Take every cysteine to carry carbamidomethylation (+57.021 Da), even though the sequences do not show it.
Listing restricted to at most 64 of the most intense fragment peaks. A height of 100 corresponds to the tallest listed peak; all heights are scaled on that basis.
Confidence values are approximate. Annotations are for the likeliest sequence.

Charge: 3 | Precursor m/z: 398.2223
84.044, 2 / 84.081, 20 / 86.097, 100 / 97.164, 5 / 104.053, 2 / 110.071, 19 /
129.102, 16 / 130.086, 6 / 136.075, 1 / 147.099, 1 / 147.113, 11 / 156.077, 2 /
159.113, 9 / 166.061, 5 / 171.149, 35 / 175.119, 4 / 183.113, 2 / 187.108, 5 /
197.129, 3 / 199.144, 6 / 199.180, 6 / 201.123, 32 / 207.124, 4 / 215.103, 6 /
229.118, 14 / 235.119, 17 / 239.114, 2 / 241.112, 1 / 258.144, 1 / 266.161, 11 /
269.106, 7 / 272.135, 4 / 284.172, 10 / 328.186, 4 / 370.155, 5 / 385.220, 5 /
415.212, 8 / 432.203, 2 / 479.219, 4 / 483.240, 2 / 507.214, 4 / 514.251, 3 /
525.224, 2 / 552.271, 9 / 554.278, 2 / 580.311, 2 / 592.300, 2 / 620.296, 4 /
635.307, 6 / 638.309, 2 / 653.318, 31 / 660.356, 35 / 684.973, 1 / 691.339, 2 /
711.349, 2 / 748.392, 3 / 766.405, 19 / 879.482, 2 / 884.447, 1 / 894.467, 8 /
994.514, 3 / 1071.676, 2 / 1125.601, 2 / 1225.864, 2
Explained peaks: 147.113 y1, 284.172 y2, 415.212 y3, 552.271 y4, 653.318 y5, 766.405 y6, 879.482 y7, 994.514 y8, 199.144 b2, 129.102 y1-H2O, 130.086 y1-NH3, 266.161 y2-H2O, 635.307 y5-H2O, 748.392 y6-H2O, 171.149 a2, 187.108 internal VD-CO, 201.123 internal DL-CO, 215.103 internal VD, 229.118 internal DL, 239.114 internal TH, 241.112 internal HM-CO, 269.106 internal HM, 328.186 internal VDL, 370.155 internal THM, 483.240 internal ITHM, 507.214 internal THMH, 84.081 imm. K-NH3, 86.097 imm. L/I, 104.053 imm. M, 110.071 imm. H
Putative IDs: {"VVDLITHMHK": 0.99}
Modifications: none
Molecular formula: C53H89N15O14S
Calculated mass: 1191.6434 Da
Intensity explained: 73%
Bonds covered: 8 of 9
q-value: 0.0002
Source protein: Glyceraldehyde-3-phosphate dehydrogenase (P20287)
Observed mass: 1191.645 Da
Order not shown by the fragments: none

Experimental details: The sample originates from Schistosoma mansoni. Experimental condition: material: esophageal fragment; time: adult, 45 days after mouse infection. Proteolysis: trypsin.